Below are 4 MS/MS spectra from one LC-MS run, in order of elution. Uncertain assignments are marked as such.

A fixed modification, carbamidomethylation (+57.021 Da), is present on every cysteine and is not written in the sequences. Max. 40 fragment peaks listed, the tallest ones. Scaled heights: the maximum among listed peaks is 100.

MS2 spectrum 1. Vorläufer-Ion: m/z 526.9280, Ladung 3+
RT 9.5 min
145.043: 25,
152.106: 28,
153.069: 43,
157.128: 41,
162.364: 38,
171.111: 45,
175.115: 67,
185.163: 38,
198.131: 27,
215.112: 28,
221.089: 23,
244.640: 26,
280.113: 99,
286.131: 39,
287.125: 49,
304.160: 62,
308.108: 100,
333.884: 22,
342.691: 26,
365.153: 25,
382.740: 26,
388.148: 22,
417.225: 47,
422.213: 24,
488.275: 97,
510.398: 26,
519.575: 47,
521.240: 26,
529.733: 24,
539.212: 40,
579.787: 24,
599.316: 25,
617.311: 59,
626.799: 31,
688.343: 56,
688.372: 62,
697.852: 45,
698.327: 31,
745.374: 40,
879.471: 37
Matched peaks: 308.11 b2, 280.11 a2, 879.47 y8
Sequence: CFLAHAPNHAVVSR (uncertain)
Neutral mass: 1577.762 Da

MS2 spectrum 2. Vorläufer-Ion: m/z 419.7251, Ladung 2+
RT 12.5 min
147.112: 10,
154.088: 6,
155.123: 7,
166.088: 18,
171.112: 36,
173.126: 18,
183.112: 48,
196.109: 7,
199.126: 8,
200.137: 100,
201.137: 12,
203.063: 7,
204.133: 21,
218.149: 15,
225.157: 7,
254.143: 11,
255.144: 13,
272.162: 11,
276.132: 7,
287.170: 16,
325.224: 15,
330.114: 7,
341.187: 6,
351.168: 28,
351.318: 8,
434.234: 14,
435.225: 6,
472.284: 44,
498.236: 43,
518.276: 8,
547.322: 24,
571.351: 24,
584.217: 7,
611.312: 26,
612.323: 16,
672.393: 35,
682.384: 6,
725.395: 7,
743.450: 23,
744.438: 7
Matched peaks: 200.14 a2, 498.24 y4, 351.17 y3, 547.32 y5-CH4SO, 204.13 y2, 287.17 y3-CH4SO, 434.23 y4-CH4SO, 147.11 y1
Sequence: NILFM[+15.9949]GK (secure)
Chemical formula: C38H63N9O10S; Matched intensity: 35%; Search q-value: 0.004; Neutral mass: 837.436 Da

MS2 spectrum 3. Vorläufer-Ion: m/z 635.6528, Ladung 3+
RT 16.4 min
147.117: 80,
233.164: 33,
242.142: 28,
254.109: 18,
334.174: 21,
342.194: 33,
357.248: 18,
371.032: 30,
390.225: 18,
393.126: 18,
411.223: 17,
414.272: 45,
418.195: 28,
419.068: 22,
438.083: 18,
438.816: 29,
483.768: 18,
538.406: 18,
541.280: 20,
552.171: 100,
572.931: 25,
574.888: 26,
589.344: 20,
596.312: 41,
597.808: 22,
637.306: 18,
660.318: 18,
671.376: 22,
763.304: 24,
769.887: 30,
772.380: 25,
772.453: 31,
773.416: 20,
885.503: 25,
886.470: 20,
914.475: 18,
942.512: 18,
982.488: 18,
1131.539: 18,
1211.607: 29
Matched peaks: 414.27 y4, 885.50 y8, 671.38 y6, 334.17 b3, 357.25 y3, 942.51 y9
Sequence: VFSNEADLSGITEQGPLK (probable)
Chemical formula: C83H133N21O30; Matched intensity: 14%; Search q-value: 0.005; Neutral mass: 1903.937 Da

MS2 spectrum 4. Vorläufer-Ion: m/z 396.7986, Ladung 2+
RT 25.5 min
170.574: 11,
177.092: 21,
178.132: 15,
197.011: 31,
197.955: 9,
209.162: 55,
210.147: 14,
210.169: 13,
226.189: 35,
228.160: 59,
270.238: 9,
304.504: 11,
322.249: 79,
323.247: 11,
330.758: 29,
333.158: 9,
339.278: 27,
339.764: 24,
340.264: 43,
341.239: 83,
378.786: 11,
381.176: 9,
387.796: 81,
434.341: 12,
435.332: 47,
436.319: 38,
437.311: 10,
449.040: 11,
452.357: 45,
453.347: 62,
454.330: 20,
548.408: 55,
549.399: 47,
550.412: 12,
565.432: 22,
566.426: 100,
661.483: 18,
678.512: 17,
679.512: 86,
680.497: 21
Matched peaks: none
Sequence: not identified
Neutral mass: 791.583 Da

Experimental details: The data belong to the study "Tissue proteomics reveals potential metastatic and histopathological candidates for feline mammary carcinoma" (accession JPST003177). Tissue protein extraction and digestion, shotgun LC-MS/MS proteomics. Protease used: trypsin.